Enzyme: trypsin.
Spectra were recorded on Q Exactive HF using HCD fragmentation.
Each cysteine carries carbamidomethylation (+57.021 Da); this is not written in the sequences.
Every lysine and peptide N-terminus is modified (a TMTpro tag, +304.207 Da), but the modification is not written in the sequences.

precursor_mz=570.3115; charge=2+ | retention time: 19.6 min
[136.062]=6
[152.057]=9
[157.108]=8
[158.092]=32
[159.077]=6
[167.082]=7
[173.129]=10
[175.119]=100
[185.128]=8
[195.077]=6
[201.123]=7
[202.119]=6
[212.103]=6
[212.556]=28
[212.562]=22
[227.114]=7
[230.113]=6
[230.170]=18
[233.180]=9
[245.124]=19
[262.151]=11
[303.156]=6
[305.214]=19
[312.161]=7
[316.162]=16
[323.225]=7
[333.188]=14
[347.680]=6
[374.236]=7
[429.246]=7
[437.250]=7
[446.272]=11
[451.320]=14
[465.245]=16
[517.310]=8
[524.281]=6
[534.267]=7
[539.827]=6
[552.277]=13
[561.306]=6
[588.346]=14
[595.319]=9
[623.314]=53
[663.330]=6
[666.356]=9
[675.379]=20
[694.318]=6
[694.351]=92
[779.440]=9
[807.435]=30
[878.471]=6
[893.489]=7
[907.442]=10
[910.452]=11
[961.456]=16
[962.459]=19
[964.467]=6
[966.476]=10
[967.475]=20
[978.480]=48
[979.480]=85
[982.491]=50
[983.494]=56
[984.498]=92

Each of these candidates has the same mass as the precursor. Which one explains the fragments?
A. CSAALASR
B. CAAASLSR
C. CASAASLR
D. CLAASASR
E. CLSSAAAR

Final answer: A, CSAALASR. b and y ions that find a matching peak: 13 for A, 5 for B, 7 for C, 7 for D and 3 for E.

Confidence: near certain
What each peak is:
ion	m/z
y1-H2O	157.108
y1-NH3	158.092
internal SA	159.077
y1	175.119
internal AL	185.128
internal SAA-H2O	212.103
internal SAA	230.113
y2-NH3	245.124
y2	262.151
intact tag	305.214
y3-NH3	316.162
y3	333.188
y4-NH3	429.246
a1	437.250
y4	446.272
b1	465.245
y5	517.310
a2	524.281
b2-H2O	534.267
b2	552.277
parent-H2O(2+)	561.306
y6	588.346
a3	595.319
b3	623.314
a4	666.356
y7	675.379
b4	694.351
a5	779.440
b5	807.435
b6	878.471